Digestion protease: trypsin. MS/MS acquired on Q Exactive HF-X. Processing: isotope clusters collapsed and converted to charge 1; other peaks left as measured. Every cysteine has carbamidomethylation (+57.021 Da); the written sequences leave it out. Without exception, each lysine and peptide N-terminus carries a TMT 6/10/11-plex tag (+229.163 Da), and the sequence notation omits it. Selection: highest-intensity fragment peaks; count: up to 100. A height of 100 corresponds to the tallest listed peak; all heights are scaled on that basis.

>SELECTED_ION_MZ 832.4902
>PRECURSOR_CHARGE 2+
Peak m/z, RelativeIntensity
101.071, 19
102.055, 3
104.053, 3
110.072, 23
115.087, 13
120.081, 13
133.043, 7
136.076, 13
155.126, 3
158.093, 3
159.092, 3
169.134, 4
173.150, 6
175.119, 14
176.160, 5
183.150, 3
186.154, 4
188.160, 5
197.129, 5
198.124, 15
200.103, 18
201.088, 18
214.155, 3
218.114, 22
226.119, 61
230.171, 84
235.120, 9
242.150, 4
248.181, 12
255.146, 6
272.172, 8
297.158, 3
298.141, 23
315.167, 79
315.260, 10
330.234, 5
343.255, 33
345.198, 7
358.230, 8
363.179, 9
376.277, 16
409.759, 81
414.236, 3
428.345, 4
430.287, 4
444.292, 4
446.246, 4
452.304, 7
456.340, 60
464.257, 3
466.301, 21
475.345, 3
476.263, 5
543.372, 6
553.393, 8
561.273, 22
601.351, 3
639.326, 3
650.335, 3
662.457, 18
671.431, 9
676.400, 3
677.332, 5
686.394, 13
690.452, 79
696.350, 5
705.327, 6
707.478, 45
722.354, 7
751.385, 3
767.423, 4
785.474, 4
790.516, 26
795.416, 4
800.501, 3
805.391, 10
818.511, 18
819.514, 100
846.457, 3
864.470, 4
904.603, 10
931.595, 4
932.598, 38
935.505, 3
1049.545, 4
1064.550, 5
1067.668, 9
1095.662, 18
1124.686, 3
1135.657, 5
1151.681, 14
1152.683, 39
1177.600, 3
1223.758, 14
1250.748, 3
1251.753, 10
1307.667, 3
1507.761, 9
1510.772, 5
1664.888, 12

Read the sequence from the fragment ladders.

Precursor at m/z 832.4902 and 2+, hence neutral mass 1662.966 Da.

y series from the C-terminal end, starting value H2O + H+ (19.018):
y2 218.114: +199.096 = a mass that would fit A + Q
y3 315.167: +97.053 = P
y4 414.236: +99.069 = V
Mass difference, last y ion to MH+: 1249.74 = unidentified residues

The b series goes from the N-terminus, and its starting value is a proton (1.007):
b1 343.255: +342.248 = L/I with the terminal +229.16
b2 456.340: +113.085 = L/I
b3 553.393: +97.053 = P
b4 690.452: +137.059 = H
b5 818.511: +128.059 = Q
b6 931.595: +113.084 = L/I
b8 1151.681: +220.086 = a mass that would fit G + Y
b9 1250.748: +99.067 = V

Partial sequence: LLPHQL{220.086}VVP{199.096}. Read L as L or I.

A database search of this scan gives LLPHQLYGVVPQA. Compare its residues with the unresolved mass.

YG weighs 220.085, for the gap of 220.086.
QA weighs 199.096, for the gap of 199.096.
Total: 1662.966 Da calculated, 1662.966 Da from the precursor.

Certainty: 99%
Peak identities:
- y2, 218.114
- y3, 315.167
- y4, 414.236
- b1, 343.255
- b2, 456.340
- b3, 553.393
- b4, 690.452
- b5, 818.511
- b6, 931.595
- b6++, 466.301
- b8, 1151.681
- b9, 1250.748
- y2-H2O, 200.103
- y2-NH3, 201.088
- y3-H2O, 297.158
- y3-NH3, 298.141
- b5-H2O, 800.501
- a1, 315.260
- a2, 428.345
- a4, 662.457
- a5, 790.516
- int PHQ, 363.179
- int LPHQ, 476.263
- int PHQLY, 639.326
- int PHQLYG, 696.350
- immonium Q, 101.071
- immonium H, 110.072
- immonium Y, 136.076
- cleaved tag, 230.171